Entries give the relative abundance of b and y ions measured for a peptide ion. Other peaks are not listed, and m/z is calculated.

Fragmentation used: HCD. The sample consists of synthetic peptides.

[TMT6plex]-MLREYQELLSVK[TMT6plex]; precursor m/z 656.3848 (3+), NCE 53
315.702   270 = b3 2+
361.211   1000 = b1
376.276   750 = y1
380.223   110 = b4 2+
461.755   60 = b5 2+
474.295   470 = b2
525.784   130 = b6 2+
562.376   250 = y3
590.305   170 = b7 2+
630.396   40 = b3
646.847   30 = b8 2+
675.460   60 = y4
759.438   30 = b4
788.544   10 = y5
922.502   90 = b5
1050.560   40 = b6
1179.603   50 = b7

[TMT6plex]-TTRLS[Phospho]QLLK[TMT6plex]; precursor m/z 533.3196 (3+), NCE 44
294.687   400 = b3 2+
331.218   90 = b1
351.229   40 = b4 2+
376.276   1000 = y1
432.266   90 = b2
489.360   740 = y2
588.367   50 = b3
602.444   300 = y3
701.451   50 = b4
730.502   110 = y4

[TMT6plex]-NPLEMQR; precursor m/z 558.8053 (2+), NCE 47
175.119   1000 = y1
303.178   80 = y2
344.213   870 = b1
434.218   250 = y3
441.266   160 = b2
554.350   230 = b3
563.261   80 = y4
676.345   50 = y5
683.393   370 = b4
773.397   260 = y6

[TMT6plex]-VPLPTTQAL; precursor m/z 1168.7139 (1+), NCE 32
329.239   1000 = b1
331.198   40 = y3
426.291   220 = b2
539.375   840 = b3
630.346   680 = y6
737.476   120 = b5
743.430   70 = y7
838.524   100 = b6
840.483   430 = y8
966.582   120 = b7
1037.619   130 = b8

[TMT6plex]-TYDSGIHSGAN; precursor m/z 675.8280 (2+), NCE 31
133.061   50 = y1
204.098   30 = y2
348.151   80 = y4
485.210   220 = y5
502.256   450 = b7 2+
545.772   350 = b8 2+
574.283   400 = b9 2+
609.308   280 = b3
609.801   410 = b10 2+
742.348   60 = y8
753.362   360 = b5
866.446   1000 = b6
1003.505   150 = b7

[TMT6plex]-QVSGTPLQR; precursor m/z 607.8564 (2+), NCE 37
175.119   1000 = y1
303.178   59 = y2
358.229   500 = b1
457.297   206 = b2
513.314   147 = y4
544.329   118 = b3
601.351   235 = b4
671.383   118 = y6
702.398   794 = b5
758.416   441 = y7
857.484   588 = y8
912.535   323 = b7
1040.594   323 = b8